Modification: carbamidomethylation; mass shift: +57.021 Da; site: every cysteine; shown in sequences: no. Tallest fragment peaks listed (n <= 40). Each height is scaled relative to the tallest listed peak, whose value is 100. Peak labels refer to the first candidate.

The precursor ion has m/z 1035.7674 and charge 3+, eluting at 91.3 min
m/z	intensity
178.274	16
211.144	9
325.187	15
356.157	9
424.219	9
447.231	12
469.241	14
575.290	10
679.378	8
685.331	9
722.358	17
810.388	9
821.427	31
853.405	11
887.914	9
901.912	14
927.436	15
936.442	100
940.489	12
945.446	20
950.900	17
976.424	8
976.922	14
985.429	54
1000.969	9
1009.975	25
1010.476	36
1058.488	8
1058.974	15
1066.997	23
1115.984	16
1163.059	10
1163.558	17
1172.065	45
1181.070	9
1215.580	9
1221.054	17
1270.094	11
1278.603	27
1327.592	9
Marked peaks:
447.231  y4
575.290  y5
722.358  y6
821.427  y7
853.405  y15-H3PO4²⁺
985.429  y17-H3PO4²⁺
1058.974  y18-H3PO4²⁺
1115.984  y19-H3PO4²⁺
1221.054  y21-H3PO4²⁺
469.241  b6-H3PO4
679.378  b8-H3PO4
940.489  b10-H3PO4
211.144  int(PL)
325.187  int(PLN)
Candidates, best first: {"AAIGSS[+79.9663]PLNFPS[+79.9663]S[+79.9663]SQRQNSDVFQSQGR": 0.25, "AAIGSS[+79.9663]PLNFPS[+79.9663]SS[+79.9663]QRQNSDVFQSQGR": 0.20, "AAIGSS[+79.9663]PLNFPS[+79.9663]SSQRQNS[+79.9663]DVFQSQGR": 0.20, "AAIGS[+79.9663]SPLNFPS[+79.9663]S[+79.9663]SQRQNSDVFQSQGR": 0.05, "none of these": 0.30}
Too few site-determining ions to place the modification firmly.
Measured neutral mass: 3104.280 Da

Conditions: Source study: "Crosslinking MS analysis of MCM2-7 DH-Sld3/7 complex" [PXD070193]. Species: Saccharomyces cerevisiae. Conditions of this sample: run type: fraction series; material: purified MCM2-7 double hexamer-Sld3/Sld7 protein complex; treatment: BS3 crosslinking; dose: 5 mM BS3; extract: tryptic peptides, size exclusion enriched crosslinked peptides; fraction: SEC fraction 10. Digestion: trypsin. Instrument: Orbitrap Fusion Lumos.